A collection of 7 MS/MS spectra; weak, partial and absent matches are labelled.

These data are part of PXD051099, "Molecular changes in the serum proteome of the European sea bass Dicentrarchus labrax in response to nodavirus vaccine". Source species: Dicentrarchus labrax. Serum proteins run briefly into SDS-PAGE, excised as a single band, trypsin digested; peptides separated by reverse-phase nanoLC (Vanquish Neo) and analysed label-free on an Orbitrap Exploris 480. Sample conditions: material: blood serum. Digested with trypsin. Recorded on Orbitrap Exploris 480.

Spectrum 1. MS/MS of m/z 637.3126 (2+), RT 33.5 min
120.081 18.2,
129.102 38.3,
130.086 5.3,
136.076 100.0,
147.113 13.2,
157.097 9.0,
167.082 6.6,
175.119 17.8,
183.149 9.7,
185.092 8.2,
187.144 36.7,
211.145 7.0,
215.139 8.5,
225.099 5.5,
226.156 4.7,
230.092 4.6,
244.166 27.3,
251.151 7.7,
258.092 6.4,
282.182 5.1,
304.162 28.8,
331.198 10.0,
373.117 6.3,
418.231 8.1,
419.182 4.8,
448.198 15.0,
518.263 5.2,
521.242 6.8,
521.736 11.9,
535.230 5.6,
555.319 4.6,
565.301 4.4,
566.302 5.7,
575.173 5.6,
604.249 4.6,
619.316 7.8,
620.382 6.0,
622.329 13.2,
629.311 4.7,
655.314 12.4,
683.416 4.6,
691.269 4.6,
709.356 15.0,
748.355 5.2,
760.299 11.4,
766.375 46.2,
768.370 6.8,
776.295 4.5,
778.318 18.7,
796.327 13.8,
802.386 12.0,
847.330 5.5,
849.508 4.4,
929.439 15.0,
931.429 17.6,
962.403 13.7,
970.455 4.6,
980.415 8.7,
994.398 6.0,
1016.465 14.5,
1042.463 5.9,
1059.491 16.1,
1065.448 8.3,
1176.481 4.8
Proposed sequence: TLQEFHVDER (confident, 99%)
Theoretical neutral mass: 1272.6099 Da; Source protein: Angiotensinogen (agt, A0A8C4E112); Protein's organism: Dicentrarchus labrax; Residues whose order the peaks leave open: T1-L2
Peak labels:
- y1, 175.119
- y2, 304.162
- y3, 419.182
- y4, 518.263
- y5, 655.314
- y6, 802.386
- y7, 931.429
- y8, 1059.491
- b2, 215.139
- b5, 619.316
- b8, 970.455
- y8-NH3, 1042.463
- y8-H2O^2+, 521.242
- y8-NH3^2+, 521.736
- a2, 187.144
- Imm-F, 120.081

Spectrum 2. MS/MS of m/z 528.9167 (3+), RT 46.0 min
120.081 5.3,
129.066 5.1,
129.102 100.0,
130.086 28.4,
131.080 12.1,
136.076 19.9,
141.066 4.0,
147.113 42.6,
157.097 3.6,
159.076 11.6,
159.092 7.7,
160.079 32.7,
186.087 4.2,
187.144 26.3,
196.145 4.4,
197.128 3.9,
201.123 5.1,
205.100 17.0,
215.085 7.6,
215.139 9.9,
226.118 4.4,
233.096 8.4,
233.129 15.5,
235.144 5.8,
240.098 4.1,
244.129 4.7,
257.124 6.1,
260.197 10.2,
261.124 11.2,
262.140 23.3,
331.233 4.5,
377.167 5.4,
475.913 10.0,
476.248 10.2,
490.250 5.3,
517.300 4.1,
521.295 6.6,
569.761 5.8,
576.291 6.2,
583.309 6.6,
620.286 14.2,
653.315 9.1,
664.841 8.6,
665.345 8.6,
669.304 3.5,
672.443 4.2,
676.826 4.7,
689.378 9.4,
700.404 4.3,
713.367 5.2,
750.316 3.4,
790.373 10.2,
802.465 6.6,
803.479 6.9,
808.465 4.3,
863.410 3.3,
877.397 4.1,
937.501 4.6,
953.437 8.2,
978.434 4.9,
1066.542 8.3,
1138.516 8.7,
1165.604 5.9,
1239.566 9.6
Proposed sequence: MTLTGQYHYLDDK (confident, 99%)
Theoretical neutral mass: 1583.7290 Da; Source protein: Angiotensinogen (agt, A0A8C4E112); Protein's organism: Dicentrarchus labrax; Residues whose order the peaks leave open: M1-T2, G5-Q6
Peak labels:
- y1, 147.113
- y2, 262.140
- y3, 377.167
- y4, 490.250
- y5, 653.315
- y6, 790.373
- y7, 953.437
- y9, 1138.516
- y9^2+, 569.761
- y10, 1239.566
- y10^2+, 620.286
- y11^2+, 676.826
- b2, 233.096
- y1-H2O, 129.102
- y1-NH3, 130.086
- y2-H2O, 244.129
- b2-H2O, 215.085
- a2, 205.100
- Imm-Y, 136.076
Another precursor seems to contribute: AGQLLQLC(cam)R, charge 2, m/z 529.79; its peaks: b2 129.066, b3 257.124, y4 576.291, y5 689.378, y6 802.465

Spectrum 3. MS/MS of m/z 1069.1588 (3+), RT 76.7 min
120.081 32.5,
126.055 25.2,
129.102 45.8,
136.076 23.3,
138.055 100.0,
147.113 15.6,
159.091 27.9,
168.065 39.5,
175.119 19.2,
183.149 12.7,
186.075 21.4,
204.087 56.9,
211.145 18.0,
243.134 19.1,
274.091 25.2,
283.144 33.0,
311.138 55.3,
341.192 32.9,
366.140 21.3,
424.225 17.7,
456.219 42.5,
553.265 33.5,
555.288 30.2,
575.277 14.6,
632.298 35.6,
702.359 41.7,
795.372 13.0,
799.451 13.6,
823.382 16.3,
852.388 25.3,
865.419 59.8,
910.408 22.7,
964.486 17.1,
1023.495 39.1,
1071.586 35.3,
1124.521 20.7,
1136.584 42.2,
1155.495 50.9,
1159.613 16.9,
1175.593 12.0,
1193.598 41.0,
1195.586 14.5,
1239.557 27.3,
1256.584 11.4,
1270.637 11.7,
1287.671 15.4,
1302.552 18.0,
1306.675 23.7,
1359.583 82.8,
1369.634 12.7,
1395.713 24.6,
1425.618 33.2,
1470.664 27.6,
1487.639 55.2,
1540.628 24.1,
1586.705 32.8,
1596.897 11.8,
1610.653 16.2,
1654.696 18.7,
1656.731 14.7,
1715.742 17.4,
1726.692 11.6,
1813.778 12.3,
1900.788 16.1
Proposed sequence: KTAC(cam)SFQSLLGLSSANDGEDC(cam)VYFVDGHK (confident, 99%)
Theoretical neutral mass: 3204.4492 Da; Source protein: Angiotensinogen (agt, A0A8C4E112); Protein's organism: Dicentrarchus labrax; Residues whose order the peaks leave open: K1-Q7, S13-A15, G18-E19, G27-H28
Peak labels:
- y1, 147.113
- y3, 341.192
- y4, 456.219
- y5, 555.288
- y6, 702.359
- y7, 865.419
- y8, 964.486
- y9, 1124.521
- y10, 1239.557
- y12, 1425.618
- y13, 1540.628
- y14, 1654.696
- b7, 823.382
- b8, 910.408
- b9, 1023.495
- b10, 1136.584
- b11, 1193.598
- b12, 1306.675
- y1-H2O, 129.102
- b11-H2O, 1175.593
- Imm-F, 120.081
- Imm-Y, 136.076

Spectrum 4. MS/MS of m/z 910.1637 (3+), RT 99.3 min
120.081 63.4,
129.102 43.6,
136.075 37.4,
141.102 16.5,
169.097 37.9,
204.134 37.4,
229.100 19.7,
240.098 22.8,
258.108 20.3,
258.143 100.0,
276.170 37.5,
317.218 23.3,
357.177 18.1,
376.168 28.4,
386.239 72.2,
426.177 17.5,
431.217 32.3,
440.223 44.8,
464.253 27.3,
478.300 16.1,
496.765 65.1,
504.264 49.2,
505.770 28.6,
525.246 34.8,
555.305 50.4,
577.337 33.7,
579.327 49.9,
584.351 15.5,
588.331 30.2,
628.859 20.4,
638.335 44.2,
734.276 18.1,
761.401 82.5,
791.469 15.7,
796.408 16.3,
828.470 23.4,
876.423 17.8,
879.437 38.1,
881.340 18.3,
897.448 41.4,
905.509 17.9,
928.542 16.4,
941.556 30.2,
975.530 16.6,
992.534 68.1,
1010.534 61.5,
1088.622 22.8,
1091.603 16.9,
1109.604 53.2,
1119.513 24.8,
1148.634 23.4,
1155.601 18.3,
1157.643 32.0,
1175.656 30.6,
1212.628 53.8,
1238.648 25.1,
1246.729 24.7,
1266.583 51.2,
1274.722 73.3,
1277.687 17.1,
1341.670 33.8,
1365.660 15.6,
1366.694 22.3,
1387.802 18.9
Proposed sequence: LSINRPFLFSVIEGYSNTILM(ox)LGK (confident, 99%)
Theoretical neutral mass: 2727.4670 Da; Source protein: Angiotensinogen (agt, A0A8C4E112); Protein's organism: Dicentrarchus labrax; Residues whose order the peaks leave open: L1-R5, P6-F7, T18-I19, G23-K24
Peak labels:
- y2, 204.134
- y3, 317.218
- y4, 464.253
- y5, 577.337
- y7, 791.469
- y8, 905.509
- y9, 992.534
- y10, 1155.601
- y11, 1212.628
- y12, 1341.670
- b5, 584.351
- b7, 828.470
- b8, 941.556
- b9, 1088.622
- b10, 1175.656
- b10^2+, 588.331
- b11, 1274.722
- b12, 1387.802
- y1-H2O, 129.102
- y9-CH4SO, 928.542
- y10-CH4SO, 1091.603
- y11-CH4SO, 1148.634
- b10-H2O, 1157.643
- b10-H2O^2+, 579.327
- b11-H2O^2+, 628.859
- a11, 1246.729
- Imm-F, 120.081
- Imm-Y, 136.075
Another precursor seems to contribute: C(cam)PPAVIGTTLVEQVFNEDPMFKPAA, charge 3, m/z 911.12; its peaks: y3 258.143, y4 386.239, b4 426.177, b5 525.246, b6 638.335, y7 761.401, y8 876.423, b9 897.448, b10 1010.534, b11 1109.604, y10 1119.513, b12 1238.648, y11 1266.583, b13 1366.694

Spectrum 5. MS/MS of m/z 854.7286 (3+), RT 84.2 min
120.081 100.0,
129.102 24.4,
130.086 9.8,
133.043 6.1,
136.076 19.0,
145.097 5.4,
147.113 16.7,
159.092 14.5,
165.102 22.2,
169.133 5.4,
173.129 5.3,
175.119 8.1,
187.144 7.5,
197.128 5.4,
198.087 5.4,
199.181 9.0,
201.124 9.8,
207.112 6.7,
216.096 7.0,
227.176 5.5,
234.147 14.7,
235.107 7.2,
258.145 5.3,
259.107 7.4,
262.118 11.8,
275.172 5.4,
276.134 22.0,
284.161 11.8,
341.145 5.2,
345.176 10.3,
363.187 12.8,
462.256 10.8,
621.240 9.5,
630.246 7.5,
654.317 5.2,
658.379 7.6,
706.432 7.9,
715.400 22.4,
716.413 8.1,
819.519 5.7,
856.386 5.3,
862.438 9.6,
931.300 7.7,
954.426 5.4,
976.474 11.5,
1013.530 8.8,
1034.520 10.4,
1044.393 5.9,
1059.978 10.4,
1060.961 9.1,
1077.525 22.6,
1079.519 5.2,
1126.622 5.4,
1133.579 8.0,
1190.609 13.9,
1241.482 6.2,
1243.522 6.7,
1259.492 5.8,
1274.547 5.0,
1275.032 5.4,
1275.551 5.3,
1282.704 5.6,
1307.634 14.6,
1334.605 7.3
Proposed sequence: FSMSSEM(ox)DLNTLLTNM(ox)GPVVESK (possible, 55%) or FSM(ox)SSEMDLNTLLTNM(ox)GPVVESK (possible, 45%)
Localization is not certain.
Source protein: Angiotensinogen (agt, A0A8C4E112); Protein's organism: Dicentrarchus labrax
Peak labels (first sequence):
- y1, 147.113
- y2, 234.147
- y3, 363.187
- y4, 462.256
- y6, 658.379
- y7, 715.400
- y8, 862.438
- y9, 976.474
- y10, 1077.525
- y11, 1190.609
- b2, 235.107
- b9, 1044.393
- b11, 1259.492
- y1-H2O, 129.102
- y1-NH3, 130.086
- y3-H2O, 345.176
- y10-CH4SO, 1013.530
- b11-H2O, 1241.482
- a2, 207.112
- int(PV-CO), 169.133
- int(PV), 197.128
- int(NT-H2O), 198.087
- int(LL-CO), 199.181
- int(NT), 216.096
- int(LL), 227.176
- Imm-F, 120.081

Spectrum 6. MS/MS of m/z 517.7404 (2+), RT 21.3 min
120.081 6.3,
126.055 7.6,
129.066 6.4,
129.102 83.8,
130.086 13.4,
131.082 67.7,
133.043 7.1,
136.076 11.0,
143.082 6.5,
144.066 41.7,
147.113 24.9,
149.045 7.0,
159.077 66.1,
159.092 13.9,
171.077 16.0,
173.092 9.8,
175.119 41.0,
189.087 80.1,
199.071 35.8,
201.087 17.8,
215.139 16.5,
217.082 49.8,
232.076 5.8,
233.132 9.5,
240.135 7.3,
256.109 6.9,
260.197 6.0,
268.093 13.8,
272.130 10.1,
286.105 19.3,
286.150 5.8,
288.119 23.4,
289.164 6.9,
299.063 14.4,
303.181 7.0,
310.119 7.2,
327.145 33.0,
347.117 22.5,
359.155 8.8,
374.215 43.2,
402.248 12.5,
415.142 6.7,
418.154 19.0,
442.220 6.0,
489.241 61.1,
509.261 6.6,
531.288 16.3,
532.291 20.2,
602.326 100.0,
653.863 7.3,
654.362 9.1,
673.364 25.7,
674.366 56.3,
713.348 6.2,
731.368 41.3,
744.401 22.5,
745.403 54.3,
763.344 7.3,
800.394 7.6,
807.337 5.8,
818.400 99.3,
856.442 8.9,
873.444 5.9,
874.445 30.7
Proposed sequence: DTSELDAQR (confident, 99%)
Theoretical neutral mass: 1033.4676 Da; Source protein: Angiotensinogen (agt, A0A8C4E112); Protein's organism: Dicentrarchus labrax; Residues whose order the peaks leave open: D1-T2
Peak labels:
- y1, 175.119
- y2, 303.181
- y3, 374.215
- y4, 489.241
- y5, 602.326
- y6, 731.368
- y7, 818.400
- b2, 217.082
- y2-NH3, 286.150
- y7-H2O, 800.394
- b2-H2O, 199.071
- b3-H2O, 286.105
- b4-H2O, 415.142
- a2, 189.087

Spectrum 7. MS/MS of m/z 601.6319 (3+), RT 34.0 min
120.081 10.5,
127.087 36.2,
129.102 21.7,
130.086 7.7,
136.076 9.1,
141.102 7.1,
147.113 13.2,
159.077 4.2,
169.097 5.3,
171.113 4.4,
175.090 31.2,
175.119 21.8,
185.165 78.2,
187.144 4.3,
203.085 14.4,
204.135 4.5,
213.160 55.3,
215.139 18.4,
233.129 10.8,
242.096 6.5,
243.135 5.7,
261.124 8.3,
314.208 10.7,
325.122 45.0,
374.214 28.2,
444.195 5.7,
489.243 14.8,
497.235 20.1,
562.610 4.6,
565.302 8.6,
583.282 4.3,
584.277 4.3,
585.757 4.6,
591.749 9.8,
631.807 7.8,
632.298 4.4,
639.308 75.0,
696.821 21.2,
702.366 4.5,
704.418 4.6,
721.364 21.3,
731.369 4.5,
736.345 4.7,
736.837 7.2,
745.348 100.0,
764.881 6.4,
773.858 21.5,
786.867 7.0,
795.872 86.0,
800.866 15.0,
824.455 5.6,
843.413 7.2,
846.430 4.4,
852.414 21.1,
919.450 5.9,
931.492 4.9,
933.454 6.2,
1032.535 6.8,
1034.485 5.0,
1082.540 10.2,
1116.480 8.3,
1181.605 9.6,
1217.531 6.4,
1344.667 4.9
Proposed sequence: VLTPDSRDTSELDAQR (confident, 99%)
Theoretical neutral mass: 1801.8806 Da; Source protein: Angiotensinogen (agt, A0A8C4E112); Protein's organism: Dicentrarchus labrax; Residues whose order the peaks leave open: S6-R7, T9-S10, E11-L12, A14-Q15
Peak labels:
- y1, 175.119
- y3, 374.214
- y4, 489.243
- y6, 731.369
- y8, 919.450
- y9, 1034.485
- y11^2+, 639.308
- y12^2+, 696.821
- y13^2+, 745.348
- y13^3+, 497.235
- y14^2+, 795.872
- y15^2+, 852.414
- b2, 213.160
- b3, 314.208
- y13-H2O^2+, 736.345
- y13-NH3^2+, 736.837
- y14-H2O^2+, 786.867
- y15-H2O^2+, 843.413
- a2, 185.165
- int(LT-CO), 187.144
- int(LT), 215.139
- int(EL), 243.135